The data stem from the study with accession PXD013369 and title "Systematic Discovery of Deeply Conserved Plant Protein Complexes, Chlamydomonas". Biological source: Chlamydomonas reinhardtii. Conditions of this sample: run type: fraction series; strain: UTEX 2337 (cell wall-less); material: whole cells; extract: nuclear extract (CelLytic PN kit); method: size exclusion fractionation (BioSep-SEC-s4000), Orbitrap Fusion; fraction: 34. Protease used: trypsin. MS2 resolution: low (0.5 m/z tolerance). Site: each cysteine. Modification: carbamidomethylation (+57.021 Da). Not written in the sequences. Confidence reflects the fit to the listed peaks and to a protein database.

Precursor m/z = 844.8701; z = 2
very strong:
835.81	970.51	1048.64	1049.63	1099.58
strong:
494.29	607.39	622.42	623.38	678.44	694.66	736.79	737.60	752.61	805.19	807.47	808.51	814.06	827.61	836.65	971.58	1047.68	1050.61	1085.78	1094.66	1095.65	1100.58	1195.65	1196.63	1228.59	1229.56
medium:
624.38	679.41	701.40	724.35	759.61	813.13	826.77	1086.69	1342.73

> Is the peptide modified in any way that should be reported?
Yes (oxidation on M11).

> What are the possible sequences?
EMSLEEYEALM[+15.9949]AEK
Posterior probability: 0.99
Alternatives: n/a

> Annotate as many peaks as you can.
precursor-H2O²⁺: 835.81
y8: 970.51
y9: 1099.58
y7: 807.47
y10: 1228.59
y6: 678.44
y8 M+1: 971.58
y9 M+1: 1100.58
y4: 494.29
y10 M+1: 1229.56
y5: 607.39
b10: 1195.65
y7 M+1: 808.51
b6-H2O: 701.40
b11: 1342.73
y6 M+1: 679.41

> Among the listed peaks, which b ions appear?
b10 and b11.

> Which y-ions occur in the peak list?
y4, y5, y6, y7, y8, y9 and y10.

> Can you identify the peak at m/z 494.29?
That peak, m/z 494.29, is y4: the last 4 residues (MAEK), charge 1+.